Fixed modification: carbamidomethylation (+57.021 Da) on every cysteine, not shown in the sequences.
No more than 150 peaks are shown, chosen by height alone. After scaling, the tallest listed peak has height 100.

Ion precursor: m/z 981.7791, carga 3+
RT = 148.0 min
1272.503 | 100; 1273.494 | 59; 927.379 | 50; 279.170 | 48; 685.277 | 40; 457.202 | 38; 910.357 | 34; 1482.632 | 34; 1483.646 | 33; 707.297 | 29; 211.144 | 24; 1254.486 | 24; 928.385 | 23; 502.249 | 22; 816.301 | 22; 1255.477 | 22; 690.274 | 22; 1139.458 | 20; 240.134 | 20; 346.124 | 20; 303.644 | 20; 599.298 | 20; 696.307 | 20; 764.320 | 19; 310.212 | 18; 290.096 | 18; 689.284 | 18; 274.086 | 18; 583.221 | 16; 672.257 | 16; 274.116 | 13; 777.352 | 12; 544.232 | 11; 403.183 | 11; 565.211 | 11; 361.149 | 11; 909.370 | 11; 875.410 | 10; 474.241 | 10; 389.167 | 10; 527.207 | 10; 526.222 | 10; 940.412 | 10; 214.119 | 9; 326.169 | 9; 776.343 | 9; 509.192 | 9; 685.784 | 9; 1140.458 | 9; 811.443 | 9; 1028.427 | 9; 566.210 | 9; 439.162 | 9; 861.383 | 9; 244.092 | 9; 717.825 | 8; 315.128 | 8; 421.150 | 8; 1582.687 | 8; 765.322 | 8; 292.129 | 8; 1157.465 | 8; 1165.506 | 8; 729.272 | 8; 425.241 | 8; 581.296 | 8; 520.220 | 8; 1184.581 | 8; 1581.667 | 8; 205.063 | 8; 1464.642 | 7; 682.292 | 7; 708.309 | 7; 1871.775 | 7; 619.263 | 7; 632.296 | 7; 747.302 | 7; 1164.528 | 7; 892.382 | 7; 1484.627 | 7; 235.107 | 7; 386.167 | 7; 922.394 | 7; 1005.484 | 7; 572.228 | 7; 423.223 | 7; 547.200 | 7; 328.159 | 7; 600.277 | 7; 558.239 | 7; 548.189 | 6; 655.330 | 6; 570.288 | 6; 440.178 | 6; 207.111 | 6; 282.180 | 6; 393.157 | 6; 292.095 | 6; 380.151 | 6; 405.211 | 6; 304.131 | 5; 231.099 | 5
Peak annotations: b(12)+ = 1272.503, b(9)+ = 927.379, y(2)+ = 279.170, b(5)+ = 457.202, b(9)-NH3+ = 910.357, b(14)+ = 1482.632, b(14)+ isotope = 1483.646, b(7)+ = 707.297, internal PI = 211.144, b(12)-H2O+ = 1254.486, b(9)+ isotope = 928.385, b(7)-NH3+ = 690.274, b(11)-H2O+ = 1139.458, internal TED = 346.124, internal PIVSSD = 599.298, b(8)+ = 764.320, internal PIV = 310.212, internal SSD = 290.096, b(7)-H2O+ = 689.284, internal GM(+15.99)S-H2O = 274.086, internal SFG-H2O = 274.116, b(6)+ = 544.232, internal SSDI = 403.183, b(9)-H2O+ = 909.370, internal VSSD = 389.167, b(6)-NH3+ = 527.207, b(6)-H2O+ = 526.222, b(3)+ = 214.119, internal DPI = 326.169, b(11)-H2O+ isotope = 1140.458, b(10)+ = 1028.427, internal GM(+15.99)SF = 439.162, y(8)+ = 861.383, internal NE = 244.092, internal ANE = 315.128, b(8)+ isotope = 765.322, internal SFG = 292.129, b(11)+ = 1157.465, internal GM(+15.99) = 205.063, b(14)-H2O+ = 1464.642, b(8)-NH3+ = 747.302, internal SF = 235.107, internal AANE = 386.167, y(4)+ = 423.223, b(4)+ = 328.159, y(5)+ = 570.288, b(5)-NH3+ = 440.178, internal SF-CO = 207.111, internal GM(+15.99)S = 292.095, y(4)-H2O+ = 405.211, internal VGM(+15.99) = 304.131
Peptide: AAANESYGYTEDPIVSSDIVGM(+15.99)SFGSLF
How sure: very high
Formula: C130H191N29O47S
Intensity explained: 60%
Backbone bonds with an ion: 15 of 27
Source protein: Glyceraldehyde-3-phosphate dehydrogenase (gapC, Q8DVV3)
Residues: 266-293
Neutral mass: 2942.315 Da

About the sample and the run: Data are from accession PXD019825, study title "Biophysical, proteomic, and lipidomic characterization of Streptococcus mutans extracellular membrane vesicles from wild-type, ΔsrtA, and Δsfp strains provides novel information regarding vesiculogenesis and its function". Sample from Streptococcus mutans serotype C. Recorded for this sample: material: cytoplasmic membrane; medium: Terleckyj defined medium; genotype: sfp deletion. For digestion, trypsin was used. Acquisition was done on Q Exactive HF.